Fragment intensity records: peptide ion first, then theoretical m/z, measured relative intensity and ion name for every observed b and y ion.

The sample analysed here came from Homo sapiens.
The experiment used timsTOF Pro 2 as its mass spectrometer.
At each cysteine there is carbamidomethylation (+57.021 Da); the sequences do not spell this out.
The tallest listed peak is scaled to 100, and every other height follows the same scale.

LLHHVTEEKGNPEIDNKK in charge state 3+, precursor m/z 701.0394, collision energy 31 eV
  mz 364.234 intens 90 (b3)
  mz 571.812 intens 100 (y10++)
  mz 600.362 intens 70 (b5)
  mz 617.362 intens 67 (y5)
  mz 629.831 intens 70 (b11++)
  mz 701.409 intens 60 (b6)
  mz 746.404 intens 74 (y6)
  mz 799.420 intens 67 (b14++)
  mz 800.912 intens 39 (y14++)
  mz 843.457 intens 98 (y7)
  mz 856.934 intens 69 (b15++)
  mz 869.442 intens 59 (y15++)
  mz 978.003 intens 59 (b17++)

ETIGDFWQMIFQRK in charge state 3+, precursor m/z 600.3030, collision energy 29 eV
  mz 289.674 intens 47 (y4++)
  mz 303.214 intens 92 (y2)
  mz 346.216 intens 52 (y5++)
  mz 431.272 intens 46 (y3)
  mz 475.766 intens 25 (y7++)
  mz 568.805 intens 29 (y8++)
  mz 578.341 intens 34 (y4)
  mz 663.298 intens 50 (b6)
  mz 691.425 intens 26 (y5)
  mz 699.853 intens 56 (y10++)
  mz 728.364 intens 44 (y11++)
  mz 784.906 intens 78 (y12++)
  mz 822.465 intens 100 (y6)
  mz 835.430 intens 63 (y13++)
  mz 950.524 intens 5 (y7)

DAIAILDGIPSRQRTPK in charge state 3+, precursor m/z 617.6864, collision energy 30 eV
  mz 300.155 intens 55 (b3)
  mz 371.193 intens 60 (b4)
  mz 484.277 intens 18 (b5)
  mz 541.825 intens 32 (y9++)
  mz 570.336 intens 33 (y10++)
  mz 597.361 intens 40 (b6)
  mz 627.849 intens 51 (y11++)
  mz 684.391 intens 100 (y12++)
  mz 740.933 intens 27 (y13++)
  mz 769.409 intens 26 (b8)
  mz 776.452 intens 37 (y14++)
  mz 832.994 intens 51 (y15++)

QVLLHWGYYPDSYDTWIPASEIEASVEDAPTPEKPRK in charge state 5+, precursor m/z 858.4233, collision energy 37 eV
  mz 341.218 intens 29 (b3)
  mz 400.267 intens 23 (y3)
  mz 428.256 intens 16 (y7++)
  mz 499.266 intens 6 (b8++)
  mz 512.301 intens 32 (y9++)
  mz 683.870 intens 23 (y12++)
  mz 686.838 intens 30 (b11++)
  mz 727.386 intens 19 (y13++)
  mz 754.457 intens 5 (y6)
  mz 762.904 intens 45 (y14++)
  mz 777.441 intens 20 (b6)
  mz 827.426 intens 22 (y15++)
  mz 834.462 intens 30 (b7)
  mz 869.399 intens 25 (b14++)
  mz 883.968 intens 30 (y16++)
  mz 919.923 intens 60 (b15++)
  mz 952.557 intens 5 (y8)
  mz 992.005 intens 36 (y18++)
  mz 997.525 intens 16 (b8)
  mz 1012.963 intens 25 (b16++)
  mz 1023.595 intens 6 (y9)
  mz 1027.524 intens 38 (y19++)
  mz 1076.050 intens 100 (y20++)
  mz 1132.592 intens 29 (y21++)
  mz 1138.621 intens 15 (y10)
  mz 1160.589 intens 20 (b9)
  mz 1225.632 intens 15 (y22++)
  mz 1261.587 intens 25 (b21++)
  mz 1366.733 intens 11 (y12)
  mz 1372.668 intens 3 (b11)

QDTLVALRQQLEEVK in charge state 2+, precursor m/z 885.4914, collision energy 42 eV
  mz 244.093 intens 87 (b2)
  mz 246.181 intens 44 (y2)
  mz 375.224 intens 84 (y3)
  mz 458.225 intens 100 (b4)
  mz 617.350 intens 45 (y5)
  mz 745.409 intens 19 (y6)
  mz 873.468 intens 24 (y7)
  mz 897.515 intens 66 (b8)
  mz 1153.632 intens 56 (b10)
  mz 1213.690 intens 98 (y10)
  mz 1266.716 intens 34 (b11)
  mz 1312.758 intens 26 (y11)
  mz 1623.870 intens 40 (b14)